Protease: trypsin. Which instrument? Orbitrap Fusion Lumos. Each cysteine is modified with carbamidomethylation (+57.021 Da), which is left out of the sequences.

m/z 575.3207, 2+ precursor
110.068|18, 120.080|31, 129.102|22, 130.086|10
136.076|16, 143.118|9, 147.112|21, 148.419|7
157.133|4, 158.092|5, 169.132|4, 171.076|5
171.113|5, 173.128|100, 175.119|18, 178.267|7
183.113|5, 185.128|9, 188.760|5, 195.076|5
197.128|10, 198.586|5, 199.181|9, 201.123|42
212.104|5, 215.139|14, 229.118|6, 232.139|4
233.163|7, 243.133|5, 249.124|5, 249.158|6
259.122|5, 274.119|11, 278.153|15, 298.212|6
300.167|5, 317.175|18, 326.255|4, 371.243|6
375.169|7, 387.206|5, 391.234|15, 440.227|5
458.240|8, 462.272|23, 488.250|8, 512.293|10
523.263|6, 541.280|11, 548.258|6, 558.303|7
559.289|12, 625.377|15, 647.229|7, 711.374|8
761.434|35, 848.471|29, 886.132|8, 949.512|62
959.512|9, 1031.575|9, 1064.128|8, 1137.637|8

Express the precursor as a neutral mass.
Multiplying (m/z − 1.00728) by 2 gives a neutral mass of 1148.627 Da.

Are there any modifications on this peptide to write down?
No.

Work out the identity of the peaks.
y1 at 147.112, y2 at 278.153, y3 at 391.234, y4 at 462.272, y6 at 761.434, y7 at 848.471, y8 at 949.512, b2 at 201.123, y1-H2O at 129.102, y1-NH3 at 130.086, b2-H2O at 183.113, a2 at 173.128, IA-CO internal at 157.133, IA internal at 185.128, LT-H2O internal at 197.128, LT internal at 215.139, SW internal at 274.119, IAL internal at 298.212, SWIA internal at 458.240, LTSW internal at 488.250

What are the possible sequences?
SLTSWIALMK - 0.99